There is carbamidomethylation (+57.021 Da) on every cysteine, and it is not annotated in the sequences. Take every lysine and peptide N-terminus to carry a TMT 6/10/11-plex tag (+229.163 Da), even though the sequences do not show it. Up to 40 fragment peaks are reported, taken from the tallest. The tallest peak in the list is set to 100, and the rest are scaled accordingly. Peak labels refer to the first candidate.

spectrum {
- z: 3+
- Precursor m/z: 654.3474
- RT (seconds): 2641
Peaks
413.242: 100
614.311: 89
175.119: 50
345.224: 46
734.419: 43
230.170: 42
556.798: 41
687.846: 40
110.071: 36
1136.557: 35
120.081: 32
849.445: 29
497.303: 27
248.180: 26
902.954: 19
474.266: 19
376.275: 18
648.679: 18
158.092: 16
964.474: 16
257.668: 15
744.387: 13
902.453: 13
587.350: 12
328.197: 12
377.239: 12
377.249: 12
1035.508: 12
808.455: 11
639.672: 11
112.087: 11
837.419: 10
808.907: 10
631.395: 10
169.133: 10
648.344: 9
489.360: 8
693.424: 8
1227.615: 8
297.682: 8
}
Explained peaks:
175.119,y1
345.224,y3
474.266,y4
587.350,y5
734.419,y6
849.445,y7
964.474,y8
1035.508,y9
1136.557,y10
257.668,b2++
413.242,b5++
556.798,b8++
1227.615,b9
614.311,b9++
687.846,b10++
744.387,b11++
808.907,b12++
837.419,b13++
158.092,y1-NH3
328.197,y3-NH3
497.303,b2-NH3
297.682,b3-NH3++
693.424,b4-NH3
808.455,b5-NH3
648.344,parent-H2O+++
112.087,immonium R-NH3
120.081,immonium F
230.170,cleaved tag
648.679,parent-H2O+++ 13C
Ranked matches:
  QRPVDTADDFIEGLR | high
PTMs: only the fixed ones
Theoretical neutral mass: 1960.0217 Da
Error: -0.7 ppm
Share of listed intensity explained: 82%
Protein: Myosin essential light chain (I6LKT3)
Location: 76-90
Residues whose order the peaks leave open: Q1-R2, P3-D5

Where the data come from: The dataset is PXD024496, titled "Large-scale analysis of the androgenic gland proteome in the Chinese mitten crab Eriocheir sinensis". This one is from Eriocheir sinensis. Sample conditions: material: androgenic gland. Protein digestion was performed with trypsin. Fragmentation: HCD; instrument: Q Exactive HF.